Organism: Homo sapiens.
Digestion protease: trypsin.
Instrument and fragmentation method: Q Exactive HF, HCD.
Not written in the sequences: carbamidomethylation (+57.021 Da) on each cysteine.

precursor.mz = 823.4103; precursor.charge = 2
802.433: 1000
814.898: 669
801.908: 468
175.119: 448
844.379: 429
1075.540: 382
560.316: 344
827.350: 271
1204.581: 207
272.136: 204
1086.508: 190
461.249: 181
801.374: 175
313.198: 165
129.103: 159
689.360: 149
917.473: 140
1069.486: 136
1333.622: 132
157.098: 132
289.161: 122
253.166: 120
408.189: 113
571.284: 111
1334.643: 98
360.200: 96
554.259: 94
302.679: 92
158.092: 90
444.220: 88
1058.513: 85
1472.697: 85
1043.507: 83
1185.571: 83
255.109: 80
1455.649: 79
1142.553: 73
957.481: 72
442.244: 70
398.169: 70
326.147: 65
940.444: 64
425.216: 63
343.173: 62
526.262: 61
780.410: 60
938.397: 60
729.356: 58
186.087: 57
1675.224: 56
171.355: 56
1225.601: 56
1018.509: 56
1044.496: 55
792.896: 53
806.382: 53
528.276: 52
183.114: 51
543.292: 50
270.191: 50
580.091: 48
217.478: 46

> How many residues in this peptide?
14 residues long.

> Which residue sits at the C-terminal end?
The residue is arginine (R).

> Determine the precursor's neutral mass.
Using (m/z − 1.00728) × 2, the mass is 1644.806 Da.

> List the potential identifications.
(+43.01)-IREEGTDLEVTANR
How sure: 90%
Next best: none found

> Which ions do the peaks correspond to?
129.103 a1+; 157.098 b1+; 158.092 y1-NH3+; 175.119 y1+; 186.087 int(AN); 272.136 y2-NH3+; 289.161 y2+; 313.198 b2+; 343.173 y3-NH3+; 360.200 y3+; 425.216 b3-NH3+; 442.244 b3+; 444.220 y4-NH3+; 461.249 y4+; 543.292 y5-NH3+; 554.259 b4-NH3+; 560.316 y5+; 571.284 b4+; 689.360 y6+; 729.356 b6+; 802.433 y7+; 814.898 precursor-NH3++; 827.350 b7-NH3+; 844.379 b7+; 917.473 y8+; 940.444 b8-NH3+; 1018.509 y9+; 1058.513 y10-NH3+; 1069.486 b9-NH3+; 1075.540 y10+; 1086.508 b9+; 1185.571 b10+; 1204.581 y11+; 1333.622 y12+; 1472.697 y13-NH3+

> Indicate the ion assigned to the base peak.
m/z 802.433 is labelled y7+, which refers to the last 7 residues (LEVTANR), charge 1+.

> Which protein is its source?
Pregnancy zone protein (PZP, P20742), residues 322 to 335.

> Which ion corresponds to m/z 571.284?
The peak at m/z 571.284 is b4+: the first 4 residues (IREE), charge 1+.

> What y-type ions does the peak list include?
y1, y2, y3, y4, y5, y6, y7, y8, y9, y10, y11 and y12.